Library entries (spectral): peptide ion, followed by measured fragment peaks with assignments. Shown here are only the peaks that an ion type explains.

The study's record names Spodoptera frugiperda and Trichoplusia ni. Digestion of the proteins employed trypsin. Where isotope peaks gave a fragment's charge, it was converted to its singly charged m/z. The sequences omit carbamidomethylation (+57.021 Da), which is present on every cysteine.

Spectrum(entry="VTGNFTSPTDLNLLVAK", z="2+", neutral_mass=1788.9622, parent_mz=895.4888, peak_list={120.081: (5615, "imm(F)"), 129.102: (4668, "y1-H2O"), 130.086: (2639, "y1-NH3"), 147.113: (5634, "y1"), 173.128: (6850, "a2"), 183.113: (4719, "b2-H2O"), 200.139: (992, "y2-H2O"), 201.123: (9999, "b2"), 218.150: (5131, "y2"), 240.134: (3259, "b3-H2O"), 258.145: (2152, "b3"), 273.119: (6669, "int. TGN"), 314.134: (2196, "int. PTD"), 317.219: (3176, "y3"), 319.140: (1743, "int. GNF"), 341.218: (1878, "int. LNL"), 344.192: (1044, "a4"), 372.188: (3271, "b4"), 420.187: (3125, "int. TGNF"), 427.216: (2356, "int. PTDL"), 430.304: (2627, "y4"), 491.260: (1233, "a5"), 519.256: (1938, "b5"), 541.258: (2140, "int. PTDLN"), 543.388: (1443, "y5"), 654.351: (3493, "int. PTDLNL"), 657.430: (2085, "y6"), 770.515: (2357, "y7"), 986.588: (1003, "y9"), 1083.641: (5912, "y10"), 1170.674: (3361, "y11"), 1271.720: (4787, "y12")})
Confidence in the match: 99%

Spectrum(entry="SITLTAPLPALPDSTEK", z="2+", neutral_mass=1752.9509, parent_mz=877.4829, peak_list={129.102: (207, "y1-H2O"), 130.086: (147, "y1-NH3"), 141.102: (349, "int. AP-CO"), 147.113: (301, "y1"), 155.081: (198, "int. TA-H2O"), 169.097: (1546, "int. AP"), 173.093: (249, "int. TA"), 173.128: (2688, "a2"), 183.149: (970, "int. PL-CO"), 187.144: (1672, "int. IT-CO"), 197.128: (1111, "int. IT-H2O"), 201.123: (2375, "b2"), 211.144: (1032, "int. PL"), 213.086: (221, "int. PD"), 215.139: (2192, "int. IT"), 282.181: (2165, "int. APL"), 284.160: (5034, "b3-H2O"), 298.176: (3000, "int. TLT-H2O"), 300.119: (454, "int. PDS"), 302.170: (3115, "b3"), 308.194: (417, "int. PLP"), 316.186: (1018, "int. TLT"), 377.204: (339, "y3"), 379.233: (2245, "int. APLP"), 397.244: (1220, "b4-H2O"), 464.234: (1667, "y4"), 492.318: (1268, "int. PLPAL"), 494.259: (594, "int. PALPD"), 498.292: (793, "b5-H2O"), 516.302: (424, "b5"), 530.208: (717, "int. PDSTE"), 569.328: (624, "b6-H2O"), 579.261: (210, "y5"), 581.290: (171, "int. PALPDS"), 587.338: (240, "b6"), 589.370: (105, "int. PLPALP"), 658.302: (893, "y6-H2O"), 676.313: (9999, "y6"), 771.386: (212, "y7-H2O"), 789.397: (1676, "y7"), 860.432: (389, "y8"), 939.477: (465, "y9-H2O"), 957.486: (8974, "y9"), 1070.571: (594, "y10"), 1149.611: (370, "y11-H2O"), 1167.624: (7436, "y11"), 1238.661: (1571, "y12"), 1339.708: (947, "y13")})
Confidence in the match: 99%

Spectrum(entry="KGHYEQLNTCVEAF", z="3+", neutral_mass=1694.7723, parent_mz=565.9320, peak_list={110.072: (3205, "imm(H)"), 120.081: (9999, "imm(F)"), 133.043: (1350, "imm(C(cam))"), 136.076: (2981, "imm(Y)"), 166.086: (5263, "y1"), 167.092: (420, "y1 M+1"), 169.097: (421, "b2-NH3"), 237.123: (1214, "y2"), 485.742: (406, "b8++"), 486.242: (486, "b4"), 536.270: (1206, "b9++"), 743.346: (456, "b6"), 856.435: (731, "b7"), 953.441: (485, "y8"), 970.473: (331, "b8"), 1053.499: (1054, "b9-H2O"), 1071.520: (437, "b9")})
Confidence in the match: 99%

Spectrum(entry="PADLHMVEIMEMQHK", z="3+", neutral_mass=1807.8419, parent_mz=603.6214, peak_list={110.072: (8231, "imm(H)"), 129.103: (1639, "y1-H2O"), 130.087: (908, "y1-NH3"), 141.102: (3619, "a2"), 147.113: (1364, "y1"), 169.097: (3942, "b2"), 266.162: (2469, "y2-H2O"), 284.125: (2267, "b3"), 284.172: (3455, "y2"), 366.177: (1030, "int. DLH"), 369.215: (723, "a4"), 394.220: (704, "y3-H2O"), 395.202: (878, "y3-NH3"), 397.209: (946, "b4"), 412.230: (549, "y3"), 437.214: (838, "int. ADLH"), 497.216: (961, "int. DLHM"), 506.274: (4432, "a5"), 534.268: (9999, "b5"), 543.273: (1145, "y4"), 637.314: (714, "a6"), 654.300: (722, "y5-H2O"), 665.308: (5514, "b6"), 672.313: (1532, "y5"), 764.376: (2137, "b7"), 803.353: (2359, "y6"), 865.424: (360, "a8"), 893.419: (4119, "b8"), 916.437: (853, "y7"), 1006.506: (525, "b9"), 1027.465: (430, "y8-H2O"), 1045.481: (1021, "y8"), 1144.548: (676, "y9"), 1275.589: (462, "y10")})
Confidence in the match: 99%

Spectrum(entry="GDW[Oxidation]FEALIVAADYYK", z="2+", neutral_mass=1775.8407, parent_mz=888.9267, peak_list={120.081: (8729, "imm(F)"), 129.102: (5402, "y1-H2O"), 130.087: (3237, "y1-NH3"), 136.076: (9999, "imm(Y)"), 145.060: (768, "a2"), 147.113: (7295, "y1"), 159.092: (1931, "imm(W)"), 173.056: (1527, "b2"), 242.149: (1531, "int. VAA"), 258.109: (2894, "int. AAD"), 310.176: (7088, "y2"), 348.155: (2701, "int. FEA"), 357.120: (1409, "b3-H2O"), 357.175: (2731, "int. VAAD"), 375.130: (3126, "b3"), 461.186: (1254, "int. W[Oxidation]FE-H2O"), 473.239: (6025, "y3"), 479.193: (738, "int. W[Oxidation]FE"), 588.268: (5007, "y4"), 659.304: (5595, "y5"), 730.339: (8808, "y6"), 829.408: (8378, "y7"), 942.493: (6549, "y8"), 1055.579: (3937, "y9"), 1126.606: (2297, "y10"), 1255.648: (2443, "y11")})
Confidence in the match: 90%

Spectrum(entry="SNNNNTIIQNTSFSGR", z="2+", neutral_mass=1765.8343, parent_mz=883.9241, peak_list={120.081: (240, "imm(F)"), 158.093: (361, "y1-NH3"), 175.119: (1462, "y1"), 184.072: (456, "b2-H2O"), 185.056: (385, "b2-NH3"), 201.098: (346, "int. NN-CO"), 202.082: (2162, "b2"), 216.099: (423, "int. NT"), 229.094: (1065, "int. NN"), 232.140: (1000, "y2"), 242.150: (197, "int. IQ"), 298.115: (268, "b3-H2O"), 299.098: (649, "b3-NH3"), 302.146: (318, "y3-NH3"), 312.129: (288, "int. NNT-H2O"), 316.124: (379, "b3"), 319.172: (1609, "y3"), 330.140: (249, "int. NNT"), 343.136: (304, "int. NNN"), 413.139: (311, "b4-NH3"), 430.166: (440, "b4"), 444.182: (307, "int. NNNT"), 466.241: (906, "y4"), 527.184: (655, "b5-NH3"), 544.209: (306, "b5"), 553.273: (1656, "y5"), 627.247: (277, "b6-H2O"), 628.233: (710, "b6-NH3"), 645.252: (232, "b6"), 654.321: (1462, "y6"), 741.314: (271, "b7-NH3"), 751.335: (499, "y7-NH3"), 768.363: (3164, "y7"), 878.411: (518, "y8-H2O"), 879.397: (1549, "y8-NH3"), 896.422: (6635, "y8"), 991.497: (320, "y9-H2O"), 992.481: (668, "y9-NH3"), 1009.506: (9999, "y9"), 1122.590: (4304, "y10"), 1223.640: (2837, "y11"), 1320.662: (612, "y12-NH3"), 1337.682: (1625, "y12"), 1434.696: (330, "y13-NH3"), 1451.721: (691, "y13")})
Confidence in the match: 99%